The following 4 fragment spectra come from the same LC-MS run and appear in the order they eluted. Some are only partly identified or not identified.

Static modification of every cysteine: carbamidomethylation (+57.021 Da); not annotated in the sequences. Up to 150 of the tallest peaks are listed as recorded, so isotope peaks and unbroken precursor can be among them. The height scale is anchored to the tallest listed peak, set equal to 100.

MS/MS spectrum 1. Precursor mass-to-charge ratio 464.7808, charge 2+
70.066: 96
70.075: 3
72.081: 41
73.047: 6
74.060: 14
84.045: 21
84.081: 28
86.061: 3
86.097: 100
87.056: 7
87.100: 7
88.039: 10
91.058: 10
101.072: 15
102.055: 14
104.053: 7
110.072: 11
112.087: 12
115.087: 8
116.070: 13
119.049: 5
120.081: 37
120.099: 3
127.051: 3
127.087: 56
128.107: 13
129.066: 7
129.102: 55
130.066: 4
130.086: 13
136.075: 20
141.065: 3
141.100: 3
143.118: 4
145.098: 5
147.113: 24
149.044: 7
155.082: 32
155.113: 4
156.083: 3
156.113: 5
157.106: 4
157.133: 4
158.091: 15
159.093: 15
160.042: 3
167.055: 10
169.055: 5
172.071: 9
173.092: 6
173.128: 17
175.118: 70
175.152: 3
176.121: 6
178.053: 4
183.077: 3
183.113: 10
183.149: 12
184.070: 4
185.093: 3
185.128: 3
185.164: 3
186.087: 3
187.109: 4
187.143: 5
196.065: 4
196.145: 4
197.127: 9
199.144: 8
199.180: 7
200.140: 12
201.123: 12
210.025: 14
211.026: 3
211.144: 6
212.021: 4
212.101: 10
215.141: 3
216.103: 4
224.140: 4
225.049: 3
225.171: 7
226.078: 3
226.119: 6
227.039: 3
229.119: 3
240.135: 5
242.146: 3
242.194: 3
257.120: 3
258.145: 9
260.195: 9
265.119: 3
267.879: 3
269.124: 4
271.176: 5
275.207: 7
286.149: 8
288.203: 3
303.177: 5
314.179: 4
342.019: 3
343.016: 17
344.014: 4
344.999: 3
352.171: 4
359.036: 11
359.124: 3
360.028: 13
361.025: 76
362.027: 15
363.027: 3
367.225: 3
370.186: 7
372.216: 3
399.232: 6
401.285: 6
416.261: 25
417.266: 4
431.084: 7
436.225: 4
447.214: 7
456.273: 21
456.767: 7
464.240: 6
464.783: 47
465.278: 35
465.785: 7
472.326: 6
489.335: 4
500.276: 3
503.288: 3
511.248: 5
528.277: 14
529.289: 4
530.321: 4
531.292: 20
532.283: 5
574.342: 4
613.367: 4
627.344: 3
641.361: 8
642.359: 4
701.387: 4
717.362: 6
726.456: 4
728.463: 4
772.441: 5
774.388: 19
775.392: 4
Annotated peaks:
immonium L/I	86.097
y1	175.118
parent 2+	464.783
immonium E-H2O	84.045
parent-NH3 2+	456.273
y1-NH3	158.091
immonium E	102.055
b4	528.277
immonium R-NH3	112.087
b5	641.361
b2	286.149
immonium L/I isotope	87.100
b3	399.232
y3	401.285
y1 isotope	176.121
b4-NH3	511.248
y2-NH3	271.176
y6	772.441
y1-H2O	157.106
a5	613.367
y4	530.321
b5 isotope	642.359
b2-NH3	269.124
y2	288.203
Leading candidate: REIELLR [0.65] / RLEELLR [0.20] / RELELLR [0.05] / REIEILR [0.05]
Further peaks fit a co-eluting peptide: GPGWDLQR, charge 2, m/z 464.73; its peaks: b2 155.082, b3 212.101, y2 303.177, y3 416.261, y5 717.362, y6 774.388

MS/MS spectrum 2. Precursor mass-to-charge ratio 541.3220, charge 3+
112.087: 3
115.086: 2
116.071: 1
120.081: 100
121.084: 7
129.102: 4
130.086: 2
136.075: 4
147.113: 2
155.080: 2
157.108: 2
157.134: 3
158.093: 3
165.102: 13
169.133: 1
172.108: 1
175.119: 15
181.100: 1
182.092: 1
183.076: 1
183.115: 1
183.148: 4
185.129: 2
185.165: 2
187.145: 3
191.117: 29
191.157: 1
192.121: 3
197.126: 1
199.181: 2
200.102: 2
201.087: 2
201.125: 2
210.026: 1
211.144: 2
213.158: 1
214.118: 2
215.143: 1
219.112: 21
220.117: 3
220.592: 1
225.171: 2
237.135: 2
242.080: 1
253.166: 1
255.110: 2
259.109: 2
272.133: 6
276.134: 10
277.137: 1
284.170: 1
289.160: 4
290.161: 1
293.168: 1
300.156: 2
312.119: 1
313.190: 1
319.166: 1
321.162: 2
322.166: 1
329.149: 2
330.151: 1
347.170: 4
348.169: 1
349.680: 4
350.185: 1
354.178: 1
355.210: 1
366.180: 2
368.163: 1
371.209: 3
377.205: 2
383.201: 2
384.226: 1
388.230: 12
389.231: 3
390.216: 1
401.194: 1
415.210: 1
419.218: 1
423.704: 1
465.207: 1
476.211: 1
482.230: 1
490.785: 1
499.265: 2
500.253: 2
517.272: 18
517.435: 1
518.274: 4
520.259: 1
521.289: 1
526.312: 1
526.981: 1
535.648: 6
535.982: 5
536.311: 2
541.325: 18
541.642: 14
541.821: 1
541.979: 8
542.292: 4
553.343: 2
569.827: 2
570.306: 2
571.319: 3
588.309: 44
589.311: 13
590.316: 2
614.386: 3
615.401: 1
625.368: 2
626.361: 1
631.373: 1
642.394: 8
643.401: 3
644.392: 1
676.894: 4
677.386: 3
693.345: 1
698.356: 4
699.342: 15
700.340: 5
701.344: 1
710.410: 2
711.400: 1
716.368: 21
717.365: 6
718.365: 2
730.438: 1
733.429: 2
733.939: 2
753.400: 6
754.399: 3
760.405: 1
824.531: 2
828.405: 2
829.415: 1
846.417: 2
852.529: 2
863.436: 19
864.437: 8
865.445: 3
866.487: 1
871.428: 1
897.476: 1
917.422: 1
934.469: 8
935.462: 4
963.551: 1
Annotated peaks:
y5	517.272
parent 3+	541.325
y1	175.119
b6	642.394
y7-NH3	753.400
parent-NH3 3+	535.648
parent-NH3 3+ isotope	535.982
y5 isotope	518.274
y13 2+	676.894
b6 isotope	643.401
immonium R-NH3	112.087
y1-NH3	158.093
y7-NH3 isotope	754.399
b10 2+	553.343
y5-H2O	499.265
y14 2+	733.429
b6-NH3	625.368
a8	824.531
parent-NH3 3+ 2nd isotope	536.311
y7-NH3 2+	377.205
b8	852.529
y11 2+	569.827
y1-H2O	157.108
y8-NH3	866.487
y12 2+	626.361
b6-NH3 2+	313.190
y9 2+	490.785
b2-NH3	253.166
Leading candidate: RLTISAPLPRPTSGR [0.99]
Chemical formula: C70H124N24O20 | Mass error: +1.1 ppm | Explained intensity: 18% | Bond coverage: 8 of 14 | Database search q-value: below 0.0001 | Residues the ladder does not order: S5-A6, P7-L8, P9-R10, P11-G14
Further peaks fit a co-eluting peptide: FAFQAEVNR, charge 2, m/z 541.28; its peaks: b2 219.112, y2 289.160, b3 366.180, y3 388.230, y5 588.309, y6 716.368, y7 863.436, y8 934.469

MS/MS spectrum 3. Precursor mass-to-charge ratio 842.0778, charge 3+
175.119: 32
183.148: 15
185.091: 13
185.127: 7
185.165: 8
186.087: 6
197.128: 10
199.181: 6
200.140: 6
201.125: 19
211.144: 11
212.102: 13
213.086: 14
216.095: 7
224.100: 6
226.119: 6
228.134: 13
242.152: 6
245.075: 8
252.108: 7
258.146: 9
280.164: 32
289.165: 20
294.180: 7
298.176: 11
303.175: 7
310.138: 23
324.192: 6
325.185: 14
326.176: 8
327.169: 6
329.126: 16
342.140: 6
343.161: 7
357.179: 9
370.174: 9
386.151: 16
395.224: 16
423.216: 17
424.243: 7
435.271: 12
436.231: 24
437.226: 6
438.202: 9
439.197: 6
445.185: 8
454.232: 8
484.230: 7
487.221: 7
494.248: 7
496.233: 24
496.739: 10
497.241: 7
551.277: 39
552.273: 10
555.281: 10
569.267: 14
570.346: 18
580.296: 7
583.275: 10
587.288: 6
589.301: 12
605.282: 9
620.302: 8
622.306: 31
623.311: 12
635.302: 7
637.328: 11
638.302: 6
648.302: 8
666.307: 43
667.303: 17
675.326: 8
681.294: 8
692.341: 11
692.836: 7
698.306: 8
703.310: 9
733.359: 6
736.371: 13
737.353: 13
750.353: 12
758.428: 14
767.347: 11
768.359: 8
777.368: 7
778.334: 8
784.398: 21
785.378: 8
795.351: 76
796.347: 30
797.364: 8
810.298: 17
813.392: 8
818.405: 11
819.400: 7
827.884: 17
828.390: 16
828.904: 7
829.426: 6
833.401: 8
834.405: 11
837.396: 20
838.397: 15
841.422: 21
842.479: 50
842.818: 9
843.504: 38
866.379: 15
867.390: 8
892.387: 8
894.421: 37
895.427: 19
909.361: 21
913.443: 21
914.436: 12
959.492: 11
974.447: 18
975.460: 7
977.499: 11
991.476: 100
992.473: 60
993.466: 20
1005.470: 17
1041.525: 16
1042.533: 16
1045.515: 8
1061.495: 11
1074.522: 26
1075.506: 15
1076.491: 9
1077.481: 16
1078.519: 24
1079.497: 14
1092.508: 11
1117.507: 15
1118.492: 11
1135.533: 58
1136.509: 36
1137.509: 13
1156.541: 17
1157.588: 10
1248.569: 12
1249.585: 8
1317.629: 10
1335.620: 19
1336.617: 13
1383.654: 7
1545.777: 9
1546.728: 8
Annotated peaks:
y9	991.476
y9 isotope	992.473
y11	1135.533
PPDLQD internal	666.307
y8	894.421
y1	175.119
PLS-H2O internal	280.164
y5	622.306
y10	1078.519
y4	436.231
y9 2+	496.233
PPD internal	310.138
y7	837.396
y3	289.165
y13	1335.620
y8 isotope	895.427
y9-NH3	974.447
y7 isotope	838.397
y11-H2O	1117.507
b2	185.091
y13 isotope	1336.617
y5 isotope	623.311
b6-H2O	589.301
y11-NH3	1118.492
PLS internal	298.176
y10-NH3	1061.495
y13-H2O	1317.629
y9 2+ isotope	496.739
SLG internal	258.146
b10	1076.491
DLQ internal	357.179
y15	1545.777
y5-NH3	605.282
PGSQ internal	370.174
PDLQ internal	454.232
y9-NH3 isotope	975.460
y9 2+ 2nd isotope	497.241
y16-H2O 2+	828.904
y8-NH3 2+	439.197
Leading candidate: [+42.0106]-AAPPDLQDEPLSLGSPGSQWFGGR [0.99]
Chemical formula: C112H166N30O37 | Mass error: +3.4 ppm | Explained intensity: 36% | Bond coverage: 13 of 23 | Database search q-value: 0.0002 | Residues the ladder does not order: A1-A2, P3-E9, S12-L13, S18-Q19

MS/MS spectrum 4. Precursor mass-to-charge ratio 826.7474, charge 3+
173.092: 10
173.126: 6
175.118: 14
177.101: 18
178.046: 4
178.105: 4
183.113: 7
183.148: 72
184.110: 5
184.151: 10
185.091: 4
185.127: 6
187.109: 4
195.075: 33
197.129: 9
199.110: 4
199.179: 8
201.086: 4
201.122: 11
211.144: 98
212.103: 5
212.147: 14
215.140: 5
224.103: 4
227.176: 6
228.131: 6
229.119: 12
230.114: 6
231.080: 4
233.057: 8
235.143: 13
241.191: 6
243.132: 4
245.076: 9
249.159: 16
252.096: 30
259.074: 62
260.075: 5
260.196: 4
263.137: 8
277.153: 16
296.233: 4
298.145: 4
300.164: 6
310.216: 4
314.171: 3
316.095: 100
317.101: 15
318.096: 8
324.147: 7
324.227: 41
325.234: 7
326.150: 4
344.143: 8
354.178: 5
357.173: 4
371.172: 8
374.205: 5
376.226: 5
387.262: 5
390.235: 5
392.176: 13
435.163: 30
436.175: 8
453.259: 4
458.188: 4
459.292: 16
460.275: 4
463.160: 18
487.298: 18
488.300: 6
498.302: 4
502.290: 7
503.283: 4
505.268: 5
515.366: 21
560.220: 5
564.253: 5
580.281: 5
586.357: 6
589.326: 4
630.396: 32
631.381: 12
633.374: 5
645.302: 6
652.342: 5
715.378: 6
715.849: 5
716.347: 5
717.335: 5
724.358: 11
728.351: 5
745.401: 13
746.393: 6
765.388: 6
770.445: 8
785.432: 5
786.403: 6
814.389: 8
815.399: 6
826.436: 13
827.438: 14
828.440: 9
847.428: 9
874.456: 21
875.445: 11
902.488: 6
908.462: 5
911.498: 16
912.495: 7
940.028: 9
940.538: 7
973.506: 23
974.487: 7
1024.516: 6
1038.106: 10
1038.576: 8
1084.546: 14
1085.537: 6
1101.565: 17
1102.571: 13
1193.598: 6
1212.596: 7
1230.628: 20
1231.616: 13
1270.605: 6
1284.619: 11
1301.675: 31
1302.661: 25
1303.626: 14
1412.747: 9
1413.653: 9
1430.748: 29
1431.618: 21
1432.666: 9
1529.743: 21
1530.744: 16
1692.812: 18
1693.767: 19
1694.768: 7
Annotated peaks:
b3	316.095
b2	259.074
PLI internal	324.227
b2-CH4SO	195.075
y5	630.396
y11	1301.675
b3-CH4SO	252.096
y7	874.456
y4	515.366
y10	1230.628
y14	1692.812
b4	463.160
y19-H2O 2+	1101.565
b3 isotope	317.101
y9-NH3	1084.546
y11-NH3	1284.619
y12-NH3	1413.653
VED internal	344.143
y10-H2O	1212.596
PLIYV internal	586.357
y13 2+	765.388
y12 2+	715.849
LIY internal	390.235
y12 2+ isotope	716.347
b2 isotope	260.075
b5	560.220
a2	231.080
EAEQ internal	458.188
y2	260.196
EQV internal	357.173
Leading candidate: [-17.0265]-QM[+15.9949]GFPLIYVEAEQVEDDRVLK [0.99]
Chemical formula: C111H172N26O36S | Mass error: +2.2 ppm | Explained intensity: 33% | Bond coverage: 13 of 20 | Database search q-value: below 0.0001 | Residues the ladder does not order: Q1-M2, E12-V14, E15-D16, R18-V19, L20-K21

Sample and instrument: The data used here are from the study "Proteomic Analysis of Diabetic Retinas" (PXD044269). Source organism: Mus musculus. The study asks how diabetes changes the retinal proteome and O-glycoproteome in mice. Retinas from streptozotocin-induced diabetic and vehicle-treated control mice were taken 12 weeks after injection and analysed by global GeLC-MS/MS proteomics, with a separate O-glycan enriched workflow. Conditions of this sample: strain: C57BL/6J; material: retina; extract: global proteome (no glycan enrichment). The sample was digested using trypsin. Acquired on LTQ Orbitrap Velos with HCD.